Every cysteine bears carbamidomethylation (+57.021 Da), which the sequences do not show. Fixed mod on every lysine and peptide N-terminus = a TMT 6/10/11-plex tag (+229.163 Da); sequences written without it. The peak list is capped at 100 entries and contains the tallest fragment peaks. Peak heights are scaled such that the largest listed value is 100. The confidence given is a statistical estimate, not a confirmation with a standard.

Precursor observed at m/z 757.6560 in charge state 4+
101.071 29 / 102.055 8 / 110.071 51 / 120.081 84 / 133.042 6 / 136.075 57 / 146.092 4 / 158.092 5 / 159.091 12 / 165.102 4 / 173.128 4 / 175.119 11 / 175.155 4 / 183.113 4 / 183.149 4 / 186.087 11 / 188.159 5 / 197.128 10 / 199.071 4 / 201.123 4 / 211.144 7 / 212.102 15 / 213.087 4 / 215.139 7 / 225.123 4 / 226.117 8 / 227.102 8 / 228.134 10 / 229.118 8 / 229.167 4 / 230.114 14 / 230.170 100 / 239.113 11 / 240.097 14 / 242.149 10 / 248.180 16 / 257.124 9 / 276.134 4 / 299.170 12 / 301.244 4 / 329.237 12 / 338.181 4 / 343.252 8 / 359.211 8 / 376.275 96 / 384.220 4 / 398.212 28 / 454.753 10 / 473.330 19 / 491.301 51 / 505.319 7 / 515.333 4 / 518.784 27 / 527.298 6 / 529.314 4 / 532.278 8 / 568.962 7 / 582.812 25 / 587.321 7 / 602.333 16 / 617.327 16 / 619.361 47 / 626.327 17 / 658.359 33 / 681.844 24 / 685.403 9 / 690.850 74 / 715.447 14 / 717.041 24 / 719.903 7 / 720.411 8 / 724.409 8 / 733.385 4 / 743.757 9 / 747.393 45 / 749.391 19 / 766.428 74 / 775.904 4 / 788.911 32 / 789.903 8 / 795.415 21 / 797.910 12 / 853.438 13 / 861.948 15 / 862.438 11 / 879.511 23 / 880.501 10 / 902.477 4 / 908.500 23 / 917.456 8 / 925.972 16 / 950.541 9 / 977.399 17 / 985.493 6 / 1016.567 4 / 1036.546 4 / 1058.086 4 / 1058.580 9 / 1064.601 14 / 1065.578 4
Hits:
1) EAVEHLQQSELTQQLNALFQDK, probability 0.99
Elemental formula: C127[13C]8H217N33[15N]2O43
Mass error: -4.3 ppm
Share of listed intensity explained: 73%
Bond coverage: 20 of 21
Taxon: Felis catus
Order not shown by the fragments: A2-V3
Labelled peaks: 101.071: imm Q | 102.055: imm E | 110.071: imm H | 120.081: imm F | 158.092: internal-NA-CO | 186.087: internal-NA | 197.128: internal-LT-H2O | 201.123: internal-VE-CO | 212.102: internal-TQ-H2O | 215.139: internal-LT | 228.134: internal-LN | 229.118: internal-VE | 230.114: internal-TQ | 230.170: whole tag | 242.149: internal-LQ | 257.124: internal-QQ | 276.134: internal-FQ | 299.170: internal-LNA | 359.211: b(1) | 376.275: y(1) | 398.212: b(5) 2+ | 454.753: b(6) 2+ | 491.301: y(2) | 518.784: b(7) 2+ | 529.314: b(3) | 582.812: b(8) 2+ | 602.333: y(3)-NH3 | 617.327: b(9)-H2O 2+ | 619.361: y(3) | 626.327: b(9) 2+ | 658.359: b(4) | 681.844: b(10)-H2O 2+ | 690.850: b(10) 2+ | 747.393: b(11) 2+ | 749.391: y(4)-NH3 | 766.428: y(4) | 788.911: b(12)-H2O 2+ | 795.415: b(5) | 797.910: b(12) 2+ | 853.438: b(13)-NH3 2+ | 861.948: b(13) 2+ | 879.511: y(5) | 880.501: a(6) | 908.500: b(6) | 917.456: b(14)-NH3 2+ | 925.972: b(14) 2+ | 950.541: y(6) | 1036.546: b(7) | 1064.601: y(7)

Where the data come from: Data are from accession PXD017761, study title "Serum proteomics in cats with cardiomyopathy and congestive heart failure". Taxonomy: Felis catus. The study looks for serum protein biomarkers of feline primary cardiomyopathy with congestive heart failure. Serum from cats with cardiomyopathy and congestive heart failure, cats with asymptomatic cardiomyopathy and healthy cats was compared by TMT-based quantitative proteomics. Each run is a TMT sixplex pool of five samples plus a pooled internal standard. Conditions of this sample: material: serum. Proteins were digested with trypsin. Analysis was carried out on Q Exactive.